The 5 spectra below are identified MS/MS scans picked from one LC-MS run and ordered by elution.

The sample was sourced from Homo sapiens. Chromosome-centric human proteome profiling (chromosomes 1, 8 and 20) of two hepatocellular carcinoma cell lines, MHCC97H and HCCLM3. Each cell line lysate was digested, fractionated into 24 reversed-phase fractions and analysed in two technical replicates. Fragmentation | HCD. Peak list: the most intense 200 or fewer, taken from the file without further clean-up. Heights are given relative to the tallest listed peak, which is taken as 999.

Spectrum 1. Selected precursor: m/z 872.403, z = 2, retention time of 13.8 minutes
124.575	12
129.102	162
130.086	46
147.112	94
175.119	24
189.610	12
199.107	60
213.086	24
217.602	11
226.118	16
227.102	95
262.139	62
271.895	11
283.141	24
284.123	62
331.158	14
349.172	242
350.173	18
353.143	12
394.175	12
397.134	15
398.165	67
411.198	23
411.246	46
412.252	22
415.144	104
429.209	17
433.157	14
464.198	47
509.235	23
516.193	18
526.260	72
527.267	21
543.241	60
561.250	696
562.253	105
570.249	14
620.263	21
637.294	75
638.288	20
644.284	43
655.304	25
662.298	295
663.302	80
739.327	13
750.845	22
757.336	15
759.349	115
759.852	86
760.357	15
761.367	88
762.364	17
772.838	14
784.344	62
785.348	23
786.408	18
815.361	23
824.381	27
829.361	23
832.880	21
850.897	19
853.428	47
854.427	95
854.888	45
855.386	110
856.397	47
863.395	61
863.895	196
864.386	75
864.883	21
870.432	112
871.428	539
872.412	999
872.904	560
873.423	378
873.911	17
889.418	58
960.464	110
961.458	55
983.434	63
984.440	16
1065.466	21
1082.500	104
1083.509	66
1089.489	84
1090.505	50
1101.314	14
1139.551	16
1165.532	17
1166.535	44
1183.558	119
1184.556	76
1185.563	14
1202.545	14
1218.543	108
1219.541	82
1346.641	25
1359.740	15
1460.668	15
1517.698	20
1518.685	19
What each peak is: 129.10 is y1-H2O, 130.09 is y1-NH3, 147.11 is y1, 199.11 is a2, 213.09 is internal PD, 227.10 is b2, 262.14 is y2, 284.12 is b3, 331.16 is y3-H2O, 349.17 is y3, 350.17 is y3 isotope, 398.17 is b4, 415.14 is internal PDSD, 429.21 is internal EGNK, 464.20 is y4, 509.24 is b5-NH3, 526.26 is b5, 527.27 is b5 isotope, 543.24 is y5-H2O, 561.25 is y5, 562.25 is y5 isotope, 637.29 is b6-H2O, 644.28 is y6-H2O, 655.30 is b6, 662.30 is y6, 663.30 is y6 isotope, 750.85 is y14-NH3++, 759.35 is y14++, 759.85 is y14++ isotope, 760.36 is y14++ 2nd isotope, 761.37 is y7, 762.36 is y7 isotope, 784.34 is b7, 785.35 is b7 isotope, 815.36 is y15-NH3++, 855.39 is b8, 856.40 is b8 isotope, 863.40 is parent-H2O++, 863.90 is parent-NH3++, 889.42 is y8, 960.46 is y9, 983.43 is b9, 984.44 is b9 isotope, 1082.50 is b10, 1083.51 is b10 isotope, 1089.49 is y10, 1165.53 is b11-H2O, 1166.54 is b11-NH3, 1183.56 is b11, 1184.56 is b11 isotope, 1185.56 is b11 2nd isotope, 1218.54 is y11, 1219.54 is y11 isotope, 1346.64 is y12, 1460.67 is y13, 1517.70 is y14
Sequence: PEGNKEEAQVTPDSDK, 99%
Modifications: none
Molecular formula: C71H114N20O31
Protein's organism: Homo sapiens
Neutral mass: 1742.791 Da

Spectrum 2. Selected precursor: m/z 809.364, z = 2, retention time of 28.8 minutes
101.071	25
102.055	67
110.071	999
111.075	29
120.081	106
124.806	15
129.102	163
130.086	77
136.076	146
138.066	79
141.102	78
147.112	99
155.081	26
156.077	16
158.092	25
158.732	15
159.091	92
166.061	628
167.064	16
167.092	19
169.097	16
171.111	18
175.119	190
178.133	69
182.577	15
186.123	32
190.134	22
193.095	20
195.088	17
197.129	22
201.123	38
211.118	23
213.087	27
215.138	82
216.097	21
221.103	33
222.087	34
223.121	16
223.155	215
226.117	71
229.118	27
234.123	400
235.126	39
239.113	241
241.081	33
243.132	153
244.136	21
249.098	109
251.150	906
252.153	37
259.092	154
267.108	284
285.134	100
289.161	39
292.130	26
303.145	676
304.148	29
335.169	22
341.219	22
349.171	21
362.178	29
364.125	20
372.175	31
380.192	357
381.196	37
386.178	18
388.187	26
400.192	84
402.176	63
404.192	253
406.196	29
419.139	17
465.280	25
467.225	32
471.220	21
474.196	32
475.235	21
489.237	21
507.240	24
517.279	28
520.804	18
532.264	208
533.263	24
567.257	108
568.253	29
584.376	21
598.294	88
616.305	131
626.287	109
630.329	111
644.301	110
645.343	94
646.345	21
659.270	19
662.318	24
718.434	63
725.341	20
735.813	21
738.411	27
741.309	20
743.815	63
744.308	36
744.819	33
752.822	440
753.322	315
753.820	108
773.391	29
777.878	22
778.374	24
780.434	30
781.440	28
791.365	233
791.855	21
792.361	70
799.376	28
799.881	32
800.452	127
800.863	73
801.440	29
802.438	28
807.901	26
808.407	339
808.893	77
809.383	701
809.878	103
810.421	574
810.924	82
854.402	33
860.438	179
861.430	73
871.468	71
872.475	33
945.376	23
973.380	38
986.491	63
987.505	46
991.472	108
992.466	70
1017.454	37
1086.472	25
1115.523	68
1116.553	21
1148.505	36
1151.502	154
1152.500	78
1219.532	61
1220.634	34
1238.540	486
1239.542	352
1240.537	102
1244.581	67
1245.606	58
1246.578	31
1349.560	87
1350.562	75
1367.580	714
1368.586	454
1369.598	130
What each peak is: 101.07 is imm. Q, 102.06 is imm. E, 110.07 is imm. H, 111.08 is imm. H isotope, 158.09 is y1-NH3, 159.09 is imm. W, 171.11 is internal IG, 175.12 is y1, 216.10 is internal SQ, 223.16 is a2, 239.11 is internal HE-CO, 249.10 is internal HE-H2O, 251.15 is b2, 252.15 is b2 isotope, 267.11 is internal HE, 289.16 is y2, 362.18 is b3-H2O, 380.19 is b3, 381.20 is b3 isotope, 467.23 is b4, 475.24 is y3, 532.26 is y4, 533.26 is y4 isotope, 567.26 is y9-H2O++, 645.34 is y5, 646.35 is y5 isotope, 743.82 is y12-H2O++, 752.82 is y12++, 753.32 is y12++ isotope, 753.82 is y12++ 2nd isotope, 773.39 is y6, 800.86 is parent-NH3++, 860.44 is y7, 973.38 is b8, 991.47 is y8, 1086.47 is b9, 1151.50 is y9, 1152.50 is y9 isotope, 1238.54 is y10, 1239.54 is y10 isotope, 1240.54 is y10 2nd isotope, 1349.56 is y11-H2O, 1350.56 is y11-H2O isotope, 1367.58 is y11, 1368.59 is y11 isotope, 1369.60 is y11 2nd isotope
Sequence: IHESC(+57.02)MSQIGWNR, 99%
Modifications: carbamidomethylation on C5
Molecular formula: C67H104N22O21S2
Protein's organism: Homo sapiens
Neutral mass: 1616.713 Da

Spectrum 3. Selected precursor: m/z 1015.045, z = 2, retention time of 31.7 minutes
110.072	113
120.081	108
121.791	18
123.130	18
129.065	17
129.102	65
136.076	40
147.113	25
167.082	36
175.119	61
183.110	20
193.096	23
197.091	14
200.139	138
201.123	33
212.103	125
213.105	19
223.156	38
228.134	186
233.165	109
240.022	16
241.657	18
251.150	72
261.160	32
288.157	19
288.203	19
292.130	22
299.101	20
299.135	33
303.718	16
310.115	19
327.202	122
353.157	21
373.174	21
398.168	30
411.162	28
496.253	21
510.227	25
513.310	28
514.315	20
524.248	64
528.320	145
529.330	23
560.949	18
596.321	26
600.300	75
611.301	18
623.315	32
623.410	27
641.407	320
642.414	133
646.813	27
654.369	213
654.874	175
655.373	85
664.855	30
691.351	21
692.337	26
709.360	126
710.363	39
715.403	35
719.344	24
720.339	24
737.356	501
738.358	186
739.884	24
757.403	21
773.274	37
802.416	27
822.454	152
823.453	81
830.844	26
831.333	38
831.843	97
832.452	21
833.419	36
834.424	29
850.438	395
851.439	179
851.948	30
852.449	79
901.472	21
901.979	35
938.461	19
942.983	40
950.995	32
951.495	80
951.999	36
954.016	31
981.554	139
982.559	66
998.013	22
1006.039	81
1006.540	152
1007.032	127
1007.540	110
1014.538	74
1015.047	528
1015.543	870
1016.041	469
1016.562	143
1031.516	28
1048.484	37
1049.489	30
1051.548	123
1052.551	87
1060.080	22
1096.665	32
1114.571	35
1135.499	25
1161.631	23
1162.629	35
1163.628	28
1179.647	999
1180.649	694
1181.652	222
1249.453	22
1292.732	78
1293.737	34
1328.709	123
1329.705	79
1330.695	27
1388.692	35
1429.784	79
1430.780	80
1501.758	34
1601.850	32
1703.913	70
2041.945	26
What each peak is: 110.07 is imm. H, 129.10 is y1-H2O, 147.11 is y1, 200.14 is a2, 201.12 is internal VT, 223.16 is internal HI-CO, 228.13 is b2, 251.15 is internal HI, 310.12 is internal GDH, 327.20 is b3, 373.17 is internal VTGD, 411.16 is internal TGDH, 528.32 is y4, 600.30 is b6, 641.41 is y5, 642.41 is y5 isotope, 709.36 is a7, 710.36 is a7 isotope, 715.40 is y12++, 719.34 is b7-H2O, 720.34 is b7-NH3, 737.36 is b7, 738.36 is b7 isotope, 833.42 is b8-NH3, 834.42 is b8-NH3 isotope, 850.44 is b8, 851.44 is b8 isotope, 852.45 is b8 2nd isotope, 901.47 is y16++, 901.98 is y16++ isotope, 981.55 is y8, 982.56 is y8 isotope, 1006.04 is parent-H2O++, 1006.54 is parent-NH3++, 1015.05 is parent++, 1015.54 is parent++ isotope, 1016.04 is parent++ 2nd isotope, 1031.52 is b10-NH3, 1161.63 is y10-H2O, 1162.63 is y10-NH3, 1163.63 is y10-NH3 isotope, 1179.65 is y10, 1180.65 is y10 isotope, 1181.65 is y10 2nd isotope, 1292.73 is y11, 1293.74 is y11 isotope, 1388.69 is b13, 1429.78 is y12, 1430.78 is y12 isotope, 1501.76 is b14, 1601.85 is y14
Sequence: NLVTGDHIPTPQDLPQRK, 99%
Modifications: none
Molecular formula: C88H145N27O28
Protein's organism: Homo sapiens
Neutral mass: 2028.075 Da

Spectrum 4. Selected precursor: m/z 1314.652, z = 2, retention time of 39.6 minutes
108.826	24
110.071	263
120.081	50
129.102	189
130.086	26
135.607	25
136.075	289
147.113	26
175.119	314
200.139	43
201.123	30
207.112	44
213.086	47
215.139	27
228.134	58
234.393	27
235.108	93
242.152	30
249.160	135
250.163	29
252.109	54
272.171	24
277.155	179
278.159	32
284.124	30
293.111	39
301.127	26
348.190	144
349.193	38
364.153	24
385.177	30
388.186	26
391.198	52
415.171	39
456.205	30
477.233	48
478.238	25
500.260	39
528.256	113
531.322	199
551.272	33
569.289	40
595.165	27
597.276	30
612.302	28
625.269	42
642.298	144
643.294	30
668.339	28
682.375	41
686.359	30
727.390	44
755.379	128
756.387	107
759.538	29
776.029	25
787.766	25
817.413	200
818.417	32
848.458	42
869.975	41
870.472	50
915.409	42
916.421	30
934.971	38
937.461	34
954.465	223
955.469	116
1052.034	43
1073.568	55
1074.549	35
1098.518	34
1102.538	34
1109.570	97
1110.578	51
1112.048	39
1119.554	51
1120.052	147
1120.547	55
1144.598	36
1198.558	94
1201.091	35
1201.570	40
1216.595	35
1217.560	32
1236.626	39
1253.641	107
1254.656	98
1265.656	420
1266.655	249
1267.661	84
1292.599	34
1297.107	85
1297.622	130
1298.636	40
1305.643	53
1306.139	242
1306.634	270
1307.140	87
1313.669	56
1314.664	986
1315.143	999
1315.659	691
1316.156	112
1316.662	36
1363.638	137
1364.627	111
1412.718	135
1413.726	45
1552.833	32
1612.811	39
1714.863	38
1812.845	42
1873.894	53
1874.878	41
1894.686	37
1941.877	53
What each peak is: 110.07 is imm. H, 120.08 is imm. F, 136.08 is imm. Y, 175.12 is y1, 200.14 is a2, 201.12 is internal SL, 215.14 is internal TI, 228.13 is b2, 249.16 is internal LY-CO, 250.16 is internal LY-CO isotope, 252.11 is internal HN, 277.16 is internal LY, 278.16 is internal LY isotope, 301.13 is internal YH, 348.19 is internal SLF, 349.19 is internal SLF isotope, 391.20 is b3, 415.17 is internal YHN, 500.26 is a4, 528.26 is b4, 531.32 is y4, 625.27 is b5-NH3, 642.30 is b5, 727.39 is a6, 755.38 is b6, 756.39 is b6 isotope, 817.41 is y7, 818.42 is y7 isotope, 915.41 is b7, 937.46 is y16++, 954.47 is y8, 955.47 is y8 isotope, 1119.55 is y19++, 1198.56 is b10-H2O, 1201.09 is y20++, 1265.66 is y11, 1266.66 is y11 isotope, 1267.66 is y11 2nd isotope, 1305.64 is parent-H2O++, 1306.14 is parent-NH3++, 1306.63 is parent-NH3++ isotope, 1307.14 is parent-NH3++ 2nd isotope, 1363.64 is b11, 1412.72 is y12, 1413.73 is y12 isotope, 1873.89 is y16
Sequence: NLYHNLC(+57.02)TSLFPTIHGNDEVKR, 99%
Modifications: carbamidomethylation on C7
Molecular formula: C115H178N34O35S
Protein's organism: Homo sapiens
Neutral mass: 2627.289 Da

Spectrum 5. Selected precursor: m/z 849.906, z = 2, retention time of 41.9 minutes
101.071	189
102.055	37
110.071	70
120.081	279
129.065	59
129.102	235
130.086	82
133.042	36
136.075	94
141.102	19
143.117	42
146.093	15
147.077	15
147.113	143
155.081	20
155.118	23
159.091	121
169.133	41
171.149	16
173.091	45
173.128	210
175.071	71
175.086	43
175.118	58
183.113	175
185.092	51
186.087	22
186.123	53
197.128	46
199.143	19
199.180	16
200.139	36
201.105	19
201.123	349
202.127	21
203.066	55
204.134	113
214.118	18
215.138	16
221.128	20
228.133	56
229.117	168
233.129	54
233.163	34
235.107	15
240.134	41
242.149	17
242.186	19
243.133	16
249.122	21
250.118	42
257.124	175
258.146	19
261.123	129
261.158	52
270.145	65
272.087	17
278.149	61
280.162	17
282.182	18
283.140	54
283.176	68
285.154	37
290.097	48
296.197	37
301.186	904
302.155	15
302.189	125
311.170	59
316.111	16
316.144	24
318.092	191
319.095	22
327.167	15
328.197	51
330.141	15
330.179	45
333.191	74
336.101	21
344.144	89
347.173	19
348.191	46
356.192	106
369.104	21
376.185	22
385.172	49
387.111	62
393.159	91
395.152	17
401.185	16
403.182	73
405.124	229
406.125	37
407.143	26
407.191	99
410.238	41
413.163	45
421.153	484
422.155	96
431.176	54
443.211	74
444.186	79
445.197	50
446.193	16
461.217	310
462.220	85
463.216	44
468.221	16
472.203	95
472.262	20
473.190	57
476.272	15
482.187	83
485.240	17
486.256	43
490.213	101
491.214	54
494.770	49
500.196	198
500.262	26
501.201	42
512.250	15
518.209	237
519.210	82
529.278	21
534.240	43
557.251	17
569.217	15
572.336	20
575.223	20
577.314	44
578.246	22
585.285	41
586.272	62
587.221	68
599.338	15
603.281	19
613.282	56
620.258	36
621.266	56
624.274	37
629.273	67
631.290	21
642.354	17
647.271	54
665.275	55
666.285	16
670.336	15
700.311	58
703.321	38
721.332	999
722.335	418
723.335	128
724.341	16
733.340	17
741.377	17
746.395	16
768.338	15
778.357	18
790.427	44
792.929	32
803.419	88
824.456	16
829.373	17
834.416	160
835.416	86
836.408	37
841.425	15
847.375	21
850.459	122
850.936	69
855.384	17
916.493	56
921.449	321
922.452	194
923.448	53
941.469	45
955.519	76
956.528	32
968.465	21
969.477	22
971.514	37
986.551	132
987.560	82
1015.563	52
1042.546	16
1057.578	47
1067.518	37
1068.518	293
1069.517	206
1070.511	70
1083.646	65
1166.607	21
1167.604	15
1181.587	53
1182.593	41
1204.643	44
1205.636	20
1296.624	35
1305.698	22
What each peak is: 120.08 is imm. F, 129.10 is y1-H2O, 130.09 is y1-NH3, 133.04 is imm. C(cam), 136.08 is imm. Y, 147.08 is internal SS-CO, 147.11 is y1, 155.08 is internal PG, 173.13 is a2, 175.07 is internal SS, 183.11 is b2-H2O, 186.12 is y2-H2O, 201.12 is b2, 202.13 is b2 isotope, 203.07 is internal SD, 204.13 is y2, 229.12 is internal DL, 233.13 is internal PY-CO, 233.16 is internal LF-CO, 235.11 is internal FS, 261.12 is internal PY, 261.16 is internal LF, 270.15 is b3-H2O, 272.09 is internal SSD-H2O, 283.18 is y3-H2O, 290.10 is internal SSD, 301.19 is y3, 302.19 is y3 isotope, 318.09 is internal SDD, 319.10 is internal SDD isotope, 330.18 is internal LFS-H2O, 344.14 is internal DDL, 348.19 is internal LFS, 376.19 is internal DLF, 385.17 is b4-H2O, 403.18 is b4, 405.12 is internal SSDD, 406.13 is internal SSDD isotope, 421.15 is internal PYC(+57.02), 422.16 is internal PYC(+57.02) isotope, 431.18 is internal SDDL, 444.19 is y4-NH3, 461.22 is y4, 462.22 is y4 isotope, 463.22 is internal DLFS, 490.21 is a5, 491.21 is internal DDLF, 500.20 is b5-H2O, 501.20 is b5-H2O isotope, 518.21 is b5, 519.21 is b5 isotope, 534.24 is internal LPYC(+57.02), 613.28 is b6-H2O, 624.27 is y5, 631.29 is b6, 721.33 is y6, 722.34 is y6 isotope, 723.34 is y6 2nd isotope, 724.34 is y6 3rd isotope, 778.36 is b7, 834.42 is y7, 835.42 is y7 isotope, 847.38 is b8-H2O, 921.45 is y8, 922.45 is y8 isotope, 923.45 is y8 2nd isotope, 1068.52 is y9, 1069.52 is y9 isotope, 1296.62 is y11
Sequence: ISSDDLFSLPYC(+57.02)PGK, 99%
Modifications: carbamidomethylation on C12
Molecular formula: C76H115N17O25S
Protein's organism: Homo sapiens
Neutral mass: 1697.797 Da